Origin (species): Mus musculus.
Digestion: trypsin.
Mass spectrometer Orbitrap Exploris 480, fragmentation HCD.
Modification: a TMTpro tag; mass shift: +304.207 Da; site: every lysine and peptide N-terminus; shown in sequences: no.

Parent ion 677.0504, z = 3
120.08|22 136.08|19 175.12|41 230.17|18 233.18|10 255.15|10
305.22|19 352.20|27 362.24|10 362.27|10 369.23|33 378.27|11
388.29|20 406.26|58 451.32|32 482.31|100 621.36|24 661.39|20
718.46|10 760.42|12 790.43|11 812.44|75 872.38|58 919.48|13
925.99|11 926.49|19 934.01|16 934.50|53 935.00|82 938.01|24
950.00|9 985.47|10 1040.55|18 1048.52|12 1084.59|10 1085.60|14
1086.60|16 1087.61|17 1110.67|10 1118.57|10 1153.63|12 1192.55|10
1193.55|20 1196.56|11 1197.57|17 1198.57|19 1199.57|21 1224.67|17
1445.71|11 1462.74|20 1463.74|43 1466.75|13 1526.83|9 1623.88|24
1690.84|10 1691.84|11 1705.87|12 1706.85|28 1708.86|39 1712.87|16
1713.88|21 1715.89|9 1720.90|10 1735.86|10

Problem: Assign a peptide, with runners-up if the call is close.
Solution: TPSAEEEFVQKR
ID confidence: high

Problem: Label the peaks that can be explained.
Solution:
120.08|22[immonium F] 136.08|19[n/a] 175.12|41[y(1)+] 230.17|18[n/a] 233.18|10[n/a] 255.15|10[n/a]
305.22|19[whole tag] 352.20|27[n/a] 362.24|10[n/a] 362.27|10[n/a] 369.23|33[n/a] 378.27|11[a(1)+]
388.29|20[n/a] 406.26|58[b(1)+] 451.32|32[n/a] 482.31|100[n/a] 621.36|24[n/a] 661.39|20[b(4)+]
718.46|10[y(3)-NH3+] 760.42|12[n/a] 790.43|11[b(5)+] 812.44|75[y(11)++] 872.38|58[n/a] 919.48|13[b(6)+]
925.99|11[n/a] 926.49|19[n/a] 934.01|16[n/a] 934.50|53[n/a] 935.00|82[n/a] 938.01|24[n/a]
950.00|9[n/a] 985.47|10[n/a] 1040.55|18[n/a] 1048.52|12[b(7)+] 1084.59|10[n/a] 1085.60|14[n/a]
1086.60|16[n/a] 1087.61|17[n/a] 1110.67|10[y(6)+] 1118.57|10[n/a] 1153.63|12[n/a] 1192.55|10[n/a]
1193.55|20[n/a] 1196.56|11[n/a] 1197.57|17[n/a] 1198.57|19[n/a] 1199.57|21[n/a] 1224.67|17[n/a]
1445.71|11[n/a] 1462.74|20[n/a] 1463.74|43[n/a] 1466.75|13[n/a] 1526.83|9[y(10)+] 1623.88|24[y(11)+]
1690.84|10[n/a] 1691.84|11[n/a] 1705.87|12[n/a] 1706.85|28[n/a] 1708.86|39[n/a] 1712.87|16[n/a]
1713.88|21[n/a] 1715.89|9[n/a] 1720.90|10[n/a] 1735.86|10[n/a]

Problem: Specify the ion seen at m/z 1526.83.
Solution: That's y(10)+ at m/z 1526.83, in other words the last 10 residues (SAEEEFVQKR), charge 1+.

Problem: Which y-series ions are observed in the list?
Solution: y1, y6, y10 and y11.

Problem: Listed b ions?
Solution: b1, b4, b5, b6 and b7.

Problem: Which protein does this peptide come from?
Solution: Coiled-coil domain-containing protein 9B (Ccdc9b, A3KGF9), residues 373 to 384.